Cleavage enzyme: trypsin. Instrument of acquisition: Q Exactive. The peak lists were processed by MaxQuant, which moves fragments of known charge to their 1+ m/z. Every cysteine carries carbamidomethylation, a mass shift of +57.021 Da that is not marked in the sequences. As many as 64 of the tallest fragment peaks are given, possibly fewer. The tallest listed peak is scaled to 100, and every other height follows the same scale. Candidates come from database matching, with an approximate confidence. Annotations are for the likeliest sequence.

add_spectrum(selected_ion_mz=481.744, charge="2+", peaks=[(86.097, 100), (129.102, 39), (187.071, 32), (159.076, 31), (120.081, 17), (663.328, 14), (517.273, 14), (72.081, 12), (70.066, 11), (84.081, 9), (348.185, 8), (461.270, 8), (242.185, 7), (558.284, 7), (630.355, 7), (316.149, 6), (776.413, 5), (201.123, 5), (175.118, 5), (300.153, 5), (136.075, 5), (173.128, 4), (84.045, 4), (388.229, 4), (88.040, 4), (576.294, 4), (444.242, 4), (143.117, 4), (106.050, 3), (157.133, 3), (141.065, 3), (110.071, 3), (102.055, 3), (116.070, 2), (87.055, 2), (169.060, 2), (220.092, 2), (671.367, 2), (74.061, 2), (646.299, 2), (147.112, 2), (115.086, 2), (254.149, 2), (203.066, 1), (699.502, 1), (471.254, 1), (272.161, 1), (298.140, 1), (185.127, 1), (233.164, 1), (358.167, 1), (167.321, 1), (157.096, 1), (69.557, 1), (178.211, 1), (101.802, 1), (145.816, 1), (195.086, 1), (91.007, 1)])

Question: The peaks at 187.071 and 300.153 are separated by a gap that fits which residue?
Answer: They sit 113.082 apart, and that matches leucine or isoleucine (L/I) (residue mass 113.084).

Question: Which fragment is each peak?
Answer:
y(1): 106.050
y(2): 220.092
y(3): 348.185
y(4): 461.270
y(5): 576.294
y(6): 663.328
y(7): 776.413
b(2): 187.071
b(3): 300.153
y(2)-NH3: 203.066
y(4)-NH3: 444.242
y(5)-H2O: 558.284
y(6)-NH3: 646.299
b(2)-H2O: 169.060
a(1): 88.040
a(2): 159.076
a(3): 272.161
int(AL-CO): 157.133
int(LS-CO): 173.128
int(AL): 185.127
int(LS): 201.123
int(LK): 242.185
int(LSD-H2O): 298.140
int(LSD): 316.149
int(DLKN): 471.254
imm(K-NH3): 84.081
imm(L/I): 86.097
imm(N): 87.055

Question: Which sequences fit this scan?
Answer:
#1 DALSDLKNS: confident

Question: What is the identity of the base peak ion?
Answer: Ion imm(L/I) is the peak at m/z 86.097: the immonium ion of leucine or isoleucine.

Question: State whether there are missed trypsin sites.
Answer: 1 (after K7).

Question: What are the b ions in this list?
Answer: b2 and b3.

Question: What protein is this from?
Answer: Magnesium-chelatase subunit ChlD, chloroplastic (CHLD, Q9SJE1), residues 752 to 760; the same sequence is also encoded elsewhere (other genes: 2).